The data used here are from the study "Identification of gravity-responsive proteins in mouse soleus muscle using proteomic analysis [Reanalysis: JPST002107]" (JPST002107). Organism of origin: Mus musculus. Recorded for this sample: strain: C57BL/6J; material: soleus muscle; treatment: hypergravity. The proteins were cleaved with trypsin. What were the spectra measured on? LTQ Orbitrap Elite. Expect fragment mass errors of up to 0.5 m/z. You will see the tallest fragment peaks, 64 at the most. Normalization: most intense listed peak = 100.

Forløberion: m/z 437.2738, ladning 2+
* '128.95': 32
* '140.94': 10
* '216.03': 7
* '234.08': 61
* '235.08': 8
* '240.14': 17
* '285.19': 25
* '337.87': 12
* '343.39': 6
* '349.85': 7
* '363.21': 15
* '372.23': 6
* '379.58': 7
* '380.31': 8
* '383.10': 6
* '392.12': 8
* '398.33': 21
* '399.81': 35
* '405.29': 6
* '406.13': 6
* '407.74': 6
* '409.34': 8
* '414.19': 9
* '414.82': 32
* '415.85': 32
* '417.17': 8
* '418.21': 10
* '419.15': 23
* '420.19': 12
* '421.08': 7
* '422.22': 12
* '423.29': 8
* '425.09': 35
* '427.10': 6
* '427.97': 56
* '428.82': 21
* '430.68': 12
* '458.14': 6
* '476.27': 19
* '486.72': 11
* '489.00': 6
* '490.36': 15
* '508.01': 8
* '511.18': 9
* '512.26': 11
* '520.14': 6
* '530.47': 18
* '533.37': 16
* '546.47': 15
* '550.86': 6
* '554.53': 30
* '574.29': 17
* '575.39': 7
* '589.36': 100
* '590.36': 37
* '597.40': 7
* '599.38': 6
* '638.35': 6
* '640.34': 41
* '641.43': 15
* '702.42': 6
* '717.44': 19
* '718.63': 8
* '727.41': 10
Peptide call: [Carbamidomethyl]-VKLIESK (prob. 75%); or VK[Carbamidomethyl]LIESK (prob. 10%)
Precursor neutral mass: 872.533 Da
Peaks accounted for (best match):
* 234.08 = y2 +SK
* 363.21 = y3 +E
* 476.27 = y4 +I
* 589.36 = y5 +L
* 717.44 = y6 +K
* 285.19 = b2 +[Carbamidomethyl]-VK
* 398.33 = b3 +L
* 640.34 = b5 +IE
* 727.41 = b6 +S
* 380.31 = b3-18
* 128.95 = a1 or y1-18
* 427.97 = parent-18(2+)
* 590.36 = y5 M+1
* 641.43 = b5 M+1
* 718.63 = y6 M+1